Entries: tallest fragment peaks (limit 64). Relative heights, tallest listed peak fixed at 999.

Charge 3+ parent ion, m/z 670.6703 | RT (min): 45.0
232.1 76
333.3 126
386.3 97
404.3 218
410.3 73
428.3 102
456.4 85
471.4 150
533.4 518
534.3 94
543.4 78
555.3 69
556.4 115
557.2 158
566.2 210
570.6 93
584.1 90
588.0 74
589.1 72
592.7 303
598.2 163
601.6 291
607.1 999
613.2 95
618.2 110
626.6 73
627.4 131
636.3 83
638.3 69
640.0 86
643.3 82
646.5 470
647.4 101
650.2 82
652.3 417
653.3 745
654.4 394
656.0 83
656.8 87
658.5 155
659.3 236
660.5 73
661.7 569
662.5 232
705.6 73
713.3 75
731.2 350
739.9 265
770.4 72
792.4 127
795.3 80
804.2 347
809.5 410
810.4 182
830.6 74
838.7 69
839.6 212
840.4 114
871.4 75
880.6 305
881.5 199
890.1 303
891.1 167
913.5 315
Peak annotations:
232.1: y(2) +GR
333.3: y(3) +T
404.3: y(4) +A
533.4: y(5) +E
646.5: y(6) +I
809.5: y(7) +Y
880.6: y(8) +A
770.4: y(14)^2+
471.4: b(5)
566.2: b(11)^2+
601.6: b(12)^2+ +A
804.2: b(15)^2+ +YIE
839.6: b(16)^2+ +A
890.1: b(17)^2+ +T
386.3: y(4)-18
792.4: y(7)-17
570.6: y(10)-18^2+
830.6: b(16)-18^2+
534.3: y(5) iso1
647.4: y(6) iso1
810.4: y(7) iso1
881.5: y(8) iso1
Best hit: TGPSKPLDGNYAYIEATGR
ID confidence: 0.90
Chemical formula: C88H136N24O30
Precursor mass error: +1.8 ppm
Bonds covered: 8 of 18
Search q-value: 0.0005

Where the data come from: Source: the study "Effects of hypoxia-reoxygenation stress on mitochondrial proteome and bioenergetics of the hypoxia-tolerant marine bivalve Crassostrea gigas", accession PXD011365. Taxonomy: Magallana gigas. Sample details: material: gill mitochondria. Digestion was done with trypsin. The peptide ions were fragmented by CID. Expect fragment mass errors of up to 0.5 m/z.